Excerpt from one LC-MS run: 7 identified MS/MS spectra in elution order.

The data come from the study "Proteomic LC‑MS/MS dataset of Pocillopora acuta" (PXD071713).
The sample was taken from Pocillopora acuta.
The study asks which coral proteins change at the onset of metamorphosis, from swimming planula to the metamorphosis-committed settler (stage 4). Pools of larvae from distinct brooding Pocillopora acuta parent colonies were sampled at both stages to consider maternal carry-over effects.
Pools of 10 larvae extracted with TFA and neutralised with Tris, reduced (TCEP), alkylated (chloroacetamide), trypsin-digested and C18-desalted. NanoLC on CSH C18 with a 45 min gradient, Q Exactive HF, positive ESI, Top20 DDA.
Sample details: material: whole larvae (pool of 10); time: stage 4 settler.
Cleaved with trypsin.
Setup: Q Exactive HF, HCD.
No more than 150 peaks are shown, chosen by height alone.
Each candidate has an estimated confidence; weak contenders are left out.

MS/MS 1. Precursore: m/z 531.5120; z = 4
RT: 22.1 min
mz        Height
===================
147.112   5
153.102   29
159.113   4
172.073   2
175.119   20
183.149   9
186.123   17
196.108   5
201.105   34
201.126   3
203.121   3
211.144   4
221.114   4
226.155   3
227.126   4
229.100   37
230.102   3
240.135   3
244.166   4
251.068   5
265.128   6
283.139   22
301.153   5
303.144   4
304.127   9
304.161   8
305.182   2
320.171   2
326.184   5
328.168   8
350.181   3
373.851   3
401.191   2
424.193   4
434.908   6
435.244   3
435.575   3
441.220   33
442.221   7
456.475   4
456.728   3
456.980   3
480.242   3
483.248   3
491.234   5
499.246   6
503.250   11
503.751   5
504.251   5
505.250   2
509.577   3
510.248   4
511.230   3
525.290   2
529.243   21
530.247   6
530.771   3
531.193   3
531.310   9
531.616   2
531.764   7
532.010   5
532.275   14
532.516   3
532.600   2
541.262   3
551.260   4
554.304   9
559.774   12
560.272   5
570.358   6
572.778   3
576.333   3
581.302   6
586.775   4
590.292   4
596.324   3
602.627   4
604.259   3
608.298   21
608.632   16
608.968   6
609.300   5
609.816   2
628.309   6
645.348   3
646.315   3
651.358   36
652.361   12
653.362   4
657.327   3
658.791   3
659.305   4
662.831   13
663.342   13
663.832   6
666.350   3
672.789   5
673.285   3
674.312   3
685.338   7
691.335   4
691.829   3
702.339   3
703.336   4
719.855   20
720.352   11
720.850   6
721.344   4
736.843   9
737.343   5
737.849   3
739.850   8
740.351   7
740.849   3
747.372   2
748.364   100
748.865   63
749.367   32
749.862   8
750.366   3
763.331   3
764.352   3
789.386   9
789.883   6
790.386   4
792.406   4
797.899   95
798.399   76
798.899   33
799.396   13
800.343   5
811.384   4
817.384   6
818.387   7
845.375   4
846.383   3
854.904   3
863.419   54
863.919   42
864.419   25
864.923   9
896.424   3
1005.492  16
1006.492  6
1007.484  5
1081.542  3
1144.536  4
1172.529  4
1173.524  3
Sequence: DGKPMVGNYRPPC[Carbamidomethyl]PLHER [99%]
Calculated mass: 2122.0200 Da
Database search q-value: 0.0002
Protein: carbonic anhydrase (pdam_00018578, A0A3M6UW47)
Residues the ladder does not order: D1-K3
Fragment matches: y12 2+ (748.364), y13 2+ (797.899), y13 2+ M+1 (798.399), y12 2+ M+1 (748.865), y14 2+ (863.419), y14 2+ M+1 (863.919), internal-PM (229.100), y5 (651.358), internal-PM-CO (201.105), y3 (441.220), y13 2+ M+2 (798.899), y12 2+ M+2 (749.367), y14 2+ M+2 (864.419), b3-H2O (283.139), b5 (529.243), b11 2+ (608.298), y11 2+ (719.855), y1 (175.119), internal-GK (186.123), y8 (1005.492), y10 2+ (662.831), y13 2+ M+3 (799.396), b10 2+ (559.774), y5 M+1 (652.361), y11 2+ M+1 (720.352), y8 2+ (503.250), y4 (554.304), b13 2+ (736.843), internal-PL-CO (183.149), y13-NH3 2+ (789.386), y14 2+ M+3 (864.923), y2 (304.161), y12-NH3 2+ (739.850), internal-PMV (328.168), y12 2+ M+3 (749.862), y12-NH3 2+ M+1 (740.351), b7 (685.338), y3 M+1 (442.221), b6 (628.309), y13-NH3 2+ M+1 (789.883), y11 2+ M+2 (720.850), b5 2+ (265.128), y9 2+ (581.302), b5 M+1 (530.247), y12 3+ (499.246), y8 M+1 (1006.492), b10 2+ M+1 (560.272), internal-GNYR (491.234), y5 2+ (326.184), b13 2+ M+1 (737.343), y8 2+ M+2 (504.251), y8 2+ M+1 (503.751), b3 (301.153), internal-PL (211.144), y3-NH3 (424.193), b10-NH3 2+ (551.260), y5 M+2 (653.362), y3 2+ (221.114), y15 4+ (456.475), y13-NH3 2+ M+2 (790.386), y6 (811.384), y14-NH3 2+ (854.904), y12-NH3 2+ M+2 (740.849), b5-H2O (511.230), b13 2+ M+2 (737.849), internal-PM M+1 (230.102), internal-KP (226.155), y15 4+ M+1 (456.728), y15 4+ M+2 (456.980), y11 3+ (480.242), internal-PPC[Carbamidomethyl]PLH (702.339), internal-YR (320.171), internal-GN (172.073)

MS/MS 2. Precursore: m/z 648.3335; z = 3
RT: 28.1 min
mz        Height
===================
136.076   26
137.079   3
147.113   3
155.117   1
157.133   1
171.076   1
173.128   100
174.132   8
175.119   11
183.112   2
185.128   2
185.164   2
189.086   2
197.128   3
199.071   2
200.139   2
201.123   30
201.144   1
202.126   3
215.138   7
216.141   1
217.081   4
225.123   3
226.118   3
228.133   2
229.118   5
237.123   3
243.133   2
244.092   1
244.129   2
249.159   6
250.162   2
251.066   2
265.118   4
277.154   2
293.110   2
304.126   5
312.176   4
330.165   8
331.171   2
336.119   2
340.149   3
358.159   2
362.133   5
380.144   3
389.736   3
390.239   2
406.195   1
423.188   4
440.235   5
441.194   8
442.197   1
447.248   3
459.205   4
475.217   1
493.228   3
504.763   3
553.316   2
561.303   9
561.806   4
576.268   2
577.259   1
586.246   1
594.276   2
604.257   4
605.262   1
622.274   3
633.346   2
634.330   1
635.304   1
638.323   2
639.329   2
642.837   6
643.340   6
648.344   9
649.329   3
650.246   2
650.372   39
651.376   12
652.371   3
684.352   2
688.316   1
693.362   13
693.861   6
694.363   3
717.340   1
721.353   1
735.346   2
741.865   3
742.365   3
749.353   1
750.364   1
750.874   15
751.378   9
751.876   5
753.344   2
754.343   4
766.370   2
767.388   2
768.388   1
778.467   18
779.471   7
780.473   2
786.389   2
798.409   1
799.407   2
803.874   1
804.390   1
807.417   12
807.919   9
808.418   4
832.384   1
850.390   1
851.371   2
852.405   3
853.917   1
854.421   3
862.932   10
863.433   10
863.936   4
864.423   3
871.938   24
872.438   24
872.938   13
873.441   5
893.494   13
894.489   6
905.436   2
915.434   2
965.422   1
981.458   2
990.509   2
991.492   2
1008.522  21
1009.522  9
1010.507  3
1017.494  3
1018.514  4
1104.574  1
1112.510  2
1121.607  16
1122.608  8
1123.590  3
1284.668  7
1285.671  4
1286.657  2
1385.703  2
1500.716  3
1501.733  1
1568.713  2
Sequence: TVELDTYLDDKPIQHR [99%]
Calculated mass: 1941.9796 Da
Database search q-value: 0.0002
Residues the ladder does not order: T1-V2
Fragment matches: a2 (173.128), y5 (650.372), b2 (201.123), immonium Y (136.076), y14 2+ (871.938), y14 2+ M+1 (872.438), y8 (1008.522), y6 (778.467), y9 (1121.607), y12 2+ (750.874), y11 2+ (693.362), y7 (893.494), y14 2+ M+2 (872.938), y5 M+1 (651.376), y13 2+ (807.417), y1 (175.119), y14-H2O 2+ M+1 (863.433), y14-H2O 2+ (862.932), y13 2+ M+1 (807.919), y8 M+1 (1009.522), y12 2+ M+1 (751.378), y9 2+ (561.303), b3 (330.165), y9 M+1 (1122.608), a2 M+1 (174.132), y6 M+1 (779.471), internal-EL-CO (215.138), y10 (1284.668), y10 2+ M+1 (643.340), y11 2+ M+1 (693.861), y10 2+ (642.837), internal-YL-CO (249.159), y7 M+1 (894.489), internal-VE (229.118), y3 (440.235), y14 2+ M+3 (873.441), internal-DTY-H2O (362.133), y12 2+ M+2 (751.876), y14-H2O 2+ M+2 (863.936), y2 (312.176), y10 M+1 (1285.671), y9 2+ M+1 (561.806), internal-DT (217.081), internal-ELDT (459.205), y13 2+ M+2 (808.418), internal-TY (265.118), y11 2+ M+2 (694.363), internal-EL-H2O (225.123), internal-LDTY (493.228), y12-H2O 2+ (741.865), internal-ELD-H2O (340.149), internal-TY-CO (237.123), y7 2+ (447.248), immonium Y M+1 (137.079), y8 2+ (504.763), y12-H2O 2+ M+1 (742.365), b2 M+1 (202.126), internal-DTY (380.144), y6 2+ (389.736), internal-YL (277.154), internal-ELD (358.159), internal-EL (243.133), y4 (553.316), internal-DT-CO (189.086), y11 (1385.703), y11-H2O 2+ (684.352), b2-H2O (183.112), internal-YL-CO M+1 (250.162), internal-DT-H2O (199.071), b3 M+1 (331.171), internal-DK (244.129), y8-NH3 (991.492), y6 M+2 (780.473), y6 2+ M+1 (390.239), y5-NH3 (633.346), y8-H2O (990.509), y10-NH3 2+ (634.330), internal-EL-CO M+1 (216.141), y13-H2O 2+ (798.409), y9-NH3 (1104.574)

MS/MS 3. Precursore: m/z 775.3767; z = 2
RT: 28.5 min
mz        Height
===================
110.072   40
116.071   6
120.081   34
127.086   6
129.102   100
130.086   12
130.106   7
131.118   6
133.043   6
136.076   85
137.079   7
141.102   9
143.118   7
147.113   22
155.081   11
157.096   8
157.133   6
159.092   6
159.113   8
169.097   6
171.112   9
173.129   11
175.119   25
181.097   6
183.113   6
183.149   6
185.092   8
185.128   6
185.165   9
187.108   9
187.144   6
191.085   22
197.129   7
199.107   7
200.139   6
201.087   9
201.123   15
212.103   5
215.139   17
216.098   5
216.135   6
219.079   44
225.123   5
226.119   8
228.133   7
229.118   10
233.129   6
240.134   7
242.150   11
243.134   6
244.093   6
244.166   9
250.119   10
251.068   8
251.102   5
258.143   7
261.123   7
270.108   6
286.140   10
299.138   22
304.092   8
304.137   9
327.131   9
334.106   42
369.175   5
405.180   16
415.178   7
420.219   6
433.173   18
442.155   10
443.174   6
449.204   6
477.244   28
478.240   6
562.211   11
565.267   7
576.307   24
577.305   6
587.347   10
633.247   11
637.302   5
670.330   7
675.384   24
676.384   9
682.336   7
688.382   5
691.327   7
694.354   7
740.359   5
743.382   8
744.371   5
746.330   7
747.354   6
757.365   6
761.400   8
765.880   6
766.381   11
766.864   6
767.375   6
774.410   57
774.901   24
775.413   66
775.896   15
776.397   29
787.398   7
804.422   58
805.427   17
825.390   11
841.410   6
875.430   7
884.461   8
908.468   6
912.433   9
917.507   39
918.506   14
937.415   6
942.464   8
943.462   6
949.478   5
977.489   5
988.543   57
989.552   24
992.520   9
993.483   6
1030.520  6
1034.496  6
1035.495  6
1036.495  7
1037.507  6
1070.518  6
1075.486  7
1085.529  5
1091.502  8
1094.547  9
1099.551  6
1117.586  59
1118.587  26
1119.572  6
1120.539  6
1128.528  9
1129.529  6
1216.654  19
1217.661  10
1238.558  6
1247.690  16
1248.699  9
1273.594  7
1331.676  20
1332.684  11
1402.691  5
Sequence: M[Oxidation]ADVEAIEVVGGSTR [99%]
Calculated mass: 1548.7454 Da
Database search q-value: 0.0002
Residues the ladder does not order: G12-T14
Fragment matches: y11 (1117.586), y8 (804.422), y10 (988.543), b2 (219.079), b3 (334.106), y9 (917.507), y5 (477.244), y11 M+1 (1118.587), y1 (175.119), y10 M+1 (989.552), y6 (576.307), y7 (675.384), a2 (191.085), y13 (1331.676), y12 (1216.654), b4 (433.173), y8 M+1 (805.427), a4 (405.180), y9 M+1 (918.506), b6 (633.247), precursor-H2O 2+ (766.381), b2-CH4SO (155.081), b5 (562.211), y13 M+1 (1332.684), y12 M+1 (1217.661), internal-ADV (286.140), y7 M+1 (676.384), precursor-CH4SO 2+ (743.382), y8-NH3 (787.398), b7-CH4SO (682.336), b7 (746.330), y4 (420.219), precursor-NH3 2+ (766.864), y11-H2O (1099.551), b3-CH4SO (270.108), y14 (1402.691), b4-CH4SO (369.175)

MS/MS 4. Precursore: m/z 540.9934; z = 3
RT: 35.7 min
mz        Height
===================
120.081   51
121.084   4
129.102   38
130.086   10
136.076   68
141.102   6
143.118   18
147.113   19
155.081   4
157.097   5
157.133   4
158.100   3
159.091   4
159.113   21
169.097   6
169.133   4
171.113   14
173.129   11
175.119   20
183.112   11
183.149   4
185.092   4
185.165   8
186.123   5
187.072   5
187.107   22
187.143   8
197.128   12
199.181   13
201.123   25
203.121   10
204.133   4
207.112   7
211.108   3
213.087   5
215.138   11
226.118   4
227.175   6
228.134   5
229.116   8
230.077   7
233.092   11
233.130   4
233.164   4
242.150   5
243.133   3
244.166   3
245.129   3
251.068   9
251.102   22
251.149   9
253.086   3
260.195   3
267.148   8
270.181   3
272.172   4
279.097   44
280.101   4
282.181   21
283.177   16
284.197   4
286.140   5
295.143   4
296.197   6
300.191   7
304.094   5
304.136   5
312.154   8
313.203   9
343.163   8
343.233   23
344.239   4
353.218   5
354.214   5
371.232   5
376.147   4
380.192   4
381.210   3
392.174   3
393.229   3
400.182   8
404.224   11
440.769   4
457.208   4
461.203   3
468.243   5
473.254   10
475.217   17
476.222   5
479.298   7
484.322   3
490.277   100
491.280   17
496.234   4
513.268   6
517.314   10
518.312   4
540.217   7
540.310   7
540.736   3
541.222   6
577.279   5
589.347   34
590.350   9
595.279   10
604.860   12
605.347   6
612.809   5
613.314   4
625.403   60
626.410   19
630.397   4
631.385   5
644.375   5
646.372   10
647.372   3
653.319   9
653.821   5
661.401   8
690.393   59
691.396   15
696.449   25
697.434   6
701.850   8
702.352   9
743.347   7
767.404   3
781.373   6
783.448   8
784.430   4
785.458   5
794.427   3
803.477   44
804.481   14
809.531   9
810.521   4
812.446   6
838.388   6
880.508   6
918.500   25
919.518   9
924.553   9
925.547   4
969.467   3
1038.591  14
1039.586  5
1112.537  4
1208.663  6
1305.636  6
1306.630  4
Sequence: VSLLGLNDLAPGKPVK [99%]
Calculated mass: 1619.9610 Da
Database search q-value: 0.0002
Protein: Aconitate hydratase, mitochondrial (PMEA_00002041, A0AAU9W8J2)
Residues the ladder does not order: V1-S2, G5-L6, P11-K13, P14-V15
Fragment matches: y6 (625.403), y1-H2O (129.102), y7 (696.449), y3 (343.233), b2 (187.107), b3-H2O (282.181), a2 (159.113), y6 M+1 (626.410), y1 (147.113), internal-PGK (283.177), y10 (1038.591), y12 2+ (604.860), y1-NH3 (130.086), y8 (809.531), y6 2+ (313.203), y9 (924.553), internal-LND (343.163), y13 2+ (661.401), internal-GLND (400.182), b3 (300.191), internal-PGKPV (479.298), b7 (697.434), b8 (812.446), b2-H2O (169.097), internal-APGK (354.214), y10 M+1 (1039.586), internal-LLG (284.197), y3 M+1 (344.239), internal-APG (226.118), b8-H2O (794.427)

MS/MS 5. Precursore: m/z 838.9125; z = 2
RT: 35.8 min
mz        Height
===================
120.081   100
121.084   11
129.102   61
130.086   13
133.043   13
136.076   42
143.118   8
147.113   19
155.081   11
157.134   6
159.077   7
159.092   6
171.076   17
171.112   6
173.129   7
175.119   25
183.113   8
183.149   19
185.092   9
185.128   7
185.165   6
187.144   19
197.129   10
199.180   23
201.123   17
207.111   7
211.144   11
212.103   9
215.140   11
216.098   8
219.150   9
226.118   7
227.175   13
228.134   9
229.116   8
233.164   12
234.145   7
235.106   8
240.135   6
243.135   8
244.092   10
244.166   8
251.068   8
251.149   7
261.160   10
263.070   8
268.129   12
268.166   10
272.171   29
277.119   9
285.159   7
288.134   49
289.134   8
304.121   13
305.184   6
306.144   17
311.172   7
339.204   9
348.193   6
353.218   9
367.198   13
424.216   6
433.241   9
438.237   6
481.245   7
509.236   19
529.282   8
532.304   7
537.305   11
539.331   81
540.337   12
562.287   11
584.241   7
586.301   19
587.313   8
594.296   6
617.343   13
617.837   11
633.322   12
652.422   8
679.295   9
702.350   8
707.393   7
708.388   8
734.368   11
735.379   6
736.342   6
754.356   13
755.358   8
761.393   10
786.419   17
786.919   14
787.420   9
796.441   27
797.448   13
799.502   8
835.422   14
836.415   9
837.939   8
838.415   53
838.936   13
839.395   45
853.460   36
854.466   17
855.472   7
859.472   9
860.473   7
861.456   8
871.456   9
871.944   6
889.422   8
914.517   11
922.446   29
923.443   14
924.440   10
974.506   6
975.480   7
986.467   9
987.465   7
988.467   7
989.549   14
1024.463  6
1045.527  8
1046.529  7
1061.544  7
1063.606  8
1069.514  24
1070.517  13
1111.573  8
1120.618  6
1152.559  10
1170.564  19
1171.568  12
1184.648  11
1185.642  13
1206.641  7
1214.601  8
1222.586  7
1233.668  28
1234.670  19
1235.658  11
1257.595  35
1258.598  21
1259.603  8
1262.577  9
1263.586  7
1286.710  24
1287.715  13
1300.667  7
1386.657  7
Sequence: LIC[Carbamidomethyl]DNM[Oxidation]DFIPAVPR [90%]
Calculated mass: 1675.8062 Da
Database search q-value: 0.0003
Protein: Peroxidase (PMEA_00003783, A0AAU9WDK4)
Residues the ladder does not order: C3-N5, D7-I9, P10-V12
Fragment matches: immonium F (120.081), y5 (539.331), y2 (272.171), y1 (175.119), a2 (199.180), b2 (227.175), immonium C(cam) (133.043), y5 M+1 (540.337), immonium F M+1 (121.084), y8 (914.517), y9 (1061.544)
Apparently also in the isolation window: ASFLSTFSTTAEQASK [z=2] - y1 (147.113), b2 (159.077), y2 (234.145), y3 (305.184), b3 (306.144), y4 (433.241), y5 (562.287), y6 (633.322), y7 (734.368), y9 (922.446), y10 (1069.514), y11 (1170.564), y12 (1257.595)

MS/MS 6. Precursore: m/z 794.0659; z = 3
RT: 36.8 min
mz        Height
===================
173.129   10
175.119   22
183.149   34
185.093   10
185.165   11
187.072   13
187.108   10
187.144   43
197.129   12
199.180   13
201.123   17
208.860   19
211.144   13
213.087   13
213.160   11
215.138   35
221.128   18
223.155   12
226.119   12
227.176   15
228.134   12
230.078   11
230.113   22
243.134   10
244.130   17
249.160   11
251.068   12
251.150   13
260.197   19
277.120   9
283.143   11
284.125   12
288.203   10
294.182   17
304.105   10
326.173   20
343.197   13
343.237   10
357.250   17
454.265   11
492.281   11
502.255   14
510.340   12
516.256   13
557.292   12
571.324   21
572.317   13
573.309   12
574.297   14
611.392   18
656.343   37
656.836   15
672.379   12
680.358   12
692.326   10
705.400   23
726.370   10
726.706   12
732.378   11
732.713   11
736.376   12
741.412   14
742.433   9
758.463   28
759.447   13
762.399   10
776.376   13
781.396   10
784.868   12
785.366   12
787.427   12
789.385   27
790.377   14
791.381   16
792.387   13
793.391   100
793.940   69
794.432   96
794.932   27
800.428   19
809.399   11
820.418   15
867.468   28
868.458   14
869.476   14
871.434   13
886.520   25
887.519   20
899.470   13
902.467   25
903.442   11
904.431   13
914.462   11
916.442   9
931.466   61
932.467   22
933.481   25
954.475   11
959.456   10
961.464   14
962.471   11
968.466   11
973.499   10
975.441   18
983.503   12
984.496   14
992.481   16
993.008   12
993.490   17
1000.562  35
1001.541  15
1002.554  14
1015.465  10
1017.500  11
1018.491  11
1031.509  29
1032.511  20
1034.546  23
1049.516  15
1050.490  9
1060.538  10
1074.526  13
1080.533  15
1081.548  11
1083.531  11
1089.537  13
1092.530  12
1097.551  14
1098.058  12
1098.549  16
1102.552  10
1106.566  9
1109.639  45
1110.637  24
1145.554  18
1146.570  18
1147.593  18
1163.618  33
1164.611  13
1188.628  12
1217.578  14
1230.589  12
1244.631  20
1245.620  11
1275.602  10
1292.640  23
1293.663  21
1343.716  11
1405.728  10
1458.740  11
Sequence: DAPIDKDGYLEYNQFTHILK [99%]
Calculated mass: 2379.1747 Da
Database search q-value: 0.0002
Residues the ladder does not order: D1-A2, D5-Y9, L19-K20
Fragment matches: y3 2+ (187.144), y8 (1000.562), y9 (1163.618), y6 (758.463), y7 (886.520), y10 (1292.640), internal-PID (326.173), y7 M+1 (887.519), y2 (260.197), y5 (611.392), b9 (975.441), y16 2+ (992.481), y18 2+ (1097.551), b11 (1217.578), y7-NH3 (869.476), y9 M+1 (1164.611), b2 (187.072), y4 (510.340), y9-H2O 2+ (573.309), y16-H2O 2+ (983.503), y18 2+ M+1 (1098.058), b3 (284.125), internal-PIDK (454.265), y11 (1405.728)

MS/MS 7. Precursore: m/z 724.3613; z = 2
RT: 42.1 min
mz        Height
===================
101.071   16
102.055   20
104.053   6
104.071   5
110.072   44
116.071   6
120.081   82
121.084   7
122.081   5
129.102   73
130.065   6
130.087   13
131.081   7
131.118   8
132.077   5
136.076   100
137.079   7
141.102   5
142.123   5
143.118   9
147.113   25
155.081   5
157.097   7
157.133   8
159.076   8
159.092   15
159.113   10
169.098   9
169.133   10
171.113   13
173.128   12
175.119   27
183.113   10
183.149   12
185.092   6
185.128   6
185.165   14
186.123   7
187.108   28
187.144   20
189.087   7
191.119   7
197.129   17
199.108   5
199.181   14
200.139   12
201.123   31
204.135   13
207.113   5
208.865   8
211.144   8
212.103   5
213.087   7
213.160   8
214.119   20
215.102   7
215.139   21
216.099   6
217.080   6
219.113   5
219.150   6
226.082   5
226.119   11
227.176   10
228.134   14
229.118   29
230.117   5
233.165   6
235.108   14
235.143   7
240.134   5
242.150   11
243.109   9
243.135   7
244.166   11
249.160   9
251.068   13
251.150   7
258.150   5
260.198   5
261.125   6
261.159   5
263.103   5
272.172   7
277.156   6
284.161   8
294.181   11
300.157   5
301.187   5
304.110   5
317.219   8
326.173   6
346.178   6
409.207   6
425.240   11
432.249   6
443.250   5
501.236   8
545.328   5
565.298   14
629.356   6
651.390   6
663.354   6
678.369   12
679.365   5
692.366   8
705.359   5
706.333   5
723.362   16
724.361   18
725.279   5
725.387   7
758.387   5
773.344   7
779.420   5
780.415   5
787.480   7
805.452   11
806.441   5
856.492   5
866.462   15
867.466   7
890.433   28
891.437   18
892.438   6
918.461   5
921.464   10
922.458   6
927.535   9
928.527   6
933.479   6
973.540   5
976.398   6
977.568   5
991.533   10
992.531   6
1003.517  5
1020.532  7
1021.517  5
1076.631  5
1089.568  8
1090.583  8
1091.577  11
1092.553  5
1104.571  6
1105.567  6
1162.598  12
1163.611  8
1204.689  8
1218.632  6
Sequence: DVNQWLM[Oxidation]IDLGK [90%]
Calculated mass: 1446.7177 Da
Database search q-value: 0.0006
Protein: F5/8 type C domain-containing protein (PMEA_00001637, A0AAU9WC68)
Residues the ladder does not order: D1-V2, N3-Q4
Fragment matches: y1-H2O (129.102), a2 (187.108), y1 (147.113), immonium Q (101.071), immonium W (159.092), y2 (204.135), y1-NH3 (130.087), y7 (805.452), y8 (991.533), y8-CH4SO (927.535), y6 (692.366), y3 (317.219), b2 (215.102), y2-H2O (186.123), immonium M (104.053), y4 (432.249), y8 M+1 (992.531), y5 (545.328)